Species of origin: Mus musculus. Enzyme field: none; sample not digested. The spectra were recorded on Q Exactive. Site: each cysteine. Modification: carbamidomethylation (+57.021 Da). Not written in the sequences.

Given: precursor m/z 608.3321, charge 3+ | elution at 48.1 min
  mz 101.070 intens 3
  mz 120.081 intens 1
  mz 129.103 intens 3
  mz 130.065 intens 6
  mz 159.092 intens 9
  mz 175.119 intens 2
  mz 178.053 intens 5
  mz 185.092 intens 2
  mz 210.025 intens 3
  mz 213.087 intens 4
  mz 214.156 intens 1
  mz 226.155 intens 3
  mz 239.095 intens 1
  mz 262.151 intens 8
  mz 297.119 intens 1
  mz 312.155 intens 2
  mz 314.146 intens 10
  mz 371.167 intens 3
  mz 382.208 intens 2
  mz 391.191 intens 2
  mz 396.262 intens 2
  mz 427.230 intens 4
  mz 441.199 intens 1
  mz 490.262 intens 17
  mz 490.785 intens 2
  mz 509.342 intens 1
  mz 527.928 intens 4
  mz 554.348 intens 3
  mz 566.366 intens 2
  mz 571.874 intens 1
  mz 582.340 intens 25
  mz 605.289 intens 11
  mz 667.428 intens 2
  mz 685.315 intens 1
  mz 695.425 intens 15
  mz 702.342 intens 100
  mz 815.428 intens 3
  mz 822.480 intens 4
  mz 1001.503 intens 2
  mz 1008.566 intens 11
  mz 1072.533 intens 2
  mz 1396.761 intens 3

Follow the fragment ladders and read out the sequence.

The precursor's neutral mass is 1821.974 Da, given m/z 608.3321 and charge 3+.

y series (read from the C-terminus; start 19.018, water plus a proton):
y1 175.119: +156.101 = R
y2 262.151: +87.032 = S
y3 391.191: +129.040 = E
y4 490.262: +99.071 = V
y5 605.289: +115.027 = D
y6 702.342: +97.053 = P
y7 815.428: +113.086 = L/I
y8 1001.503: +186.075 = W
y9 1072.533: +71.030 = A
y? 1396.761: +324.228 = an unresolved gap
MH+ - last y ion: 426.22 = an unresolved gap

Starting from a proton (1.007), the b series reads from the N-terminus:
b? 314.146: +313.139 = an unresolved gap
b? 427.230: +113.084 = L/I
b? 822.480: +395.250 = an unresolved gap
b? 1008.566: +186.086 = W

Reading, N- to C-terminus: (313.139 Da)L(324.228 Da)AWLPDVESR (unresolved stretches are given as masses). Leu and Ile weigh the same, so both are written L.

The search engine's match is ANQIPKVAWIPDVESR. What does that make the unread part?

Gap 313.139 -> ANQ (313.139)
Gap 324.228 -> PKV (324.216)
The peptide's calculated mass is 1821.974 Da.

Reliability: 0.99
Fragment annotation:
175.119: y1 +R
262.151: y2 +S
391.191: y3 +E
490.262: y4 +V
605.289: y5 +D
702.342: y6 +P
815.428: y7 +I
1001.503: y8 +W
1072.533: y9 +A
1396.761: y12 +PKV
314.146: b3 +ANQ
427.230: b4 +I
822.480: b8
1008.566: b9 +W
685.315: y6-NH3
297.119: b3-NH3
185.092: PD-CO internal
213.087: PD internal
226.155: PK internal
312.155: PDV internal
396.262: PKVA internal
441.199: PDVE internal
582.340: PKVAW internal
695.425: PKVAWI internal
101.070: imm Q
159.092: imm W